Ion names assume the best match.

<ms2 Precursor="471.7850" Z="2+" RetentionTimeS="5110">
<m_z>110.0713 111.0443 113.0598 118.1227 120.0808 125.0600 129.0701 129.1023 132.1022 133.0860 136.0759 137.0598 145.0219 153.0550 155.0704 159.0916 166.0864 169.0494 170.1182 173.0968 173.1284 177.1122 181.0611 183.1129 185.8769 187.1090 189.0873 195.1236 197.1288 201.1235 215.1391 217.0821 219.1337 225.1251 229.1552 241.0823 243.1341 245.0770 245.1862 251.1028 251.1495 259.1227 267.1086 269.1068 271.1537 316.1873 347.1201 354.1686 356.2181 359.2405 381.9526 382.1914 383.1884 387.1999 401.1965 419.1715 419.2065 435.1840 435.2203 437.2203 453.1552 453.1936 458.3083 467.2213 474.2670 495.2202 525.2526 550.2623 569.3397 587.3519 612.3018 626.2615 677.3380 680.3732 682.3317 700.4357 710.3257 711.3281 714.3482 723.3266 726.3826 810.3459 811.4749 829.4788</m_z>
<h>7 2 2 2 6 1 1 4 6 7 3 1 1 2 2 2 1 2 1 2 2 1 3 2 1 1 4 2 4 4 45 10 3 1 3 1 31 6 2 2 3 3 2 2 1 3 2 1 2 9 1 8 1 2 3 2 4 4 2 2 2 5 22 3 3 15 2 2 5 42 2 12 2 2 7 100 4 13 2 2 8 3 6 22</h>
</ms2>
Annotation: 132.10 y1; 215.14 a2; 225.13 b2-H2O; 243.13 b2; 356.22 b3; 359.24 y3; 458.31 y4; 569.34 y5-H2O; 587.35 y5; 700.44 y6; 811.47 b7; 829.48 y7
Top candidate: LELEVARL
Match probability: 0.95
Mods: none; Formula: C42H75N11O13; Calculated monoisotopic mass: 941.5546 Da; Mass error: +0.9 ppm; Share of listed intensity explained: 55%; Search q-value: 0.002; Source protein: Centromere protein F (CENPF, P49454); Residues whose order the peaks leave open: A6-R7

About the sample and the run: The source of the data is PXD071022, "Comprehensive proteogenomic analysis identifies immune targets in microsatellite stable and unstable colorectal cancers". The biological material was derived from Homo sapiens. Sample conditions: material: primary tumor tissue (large intestine); clinical group: colorectal adenocarcinoma; extract: HLA class I peptides (W6/32 immunoprecipitation). Undigested sample; no protease applied. The instrument in this experiment was Orbitrap Ascend.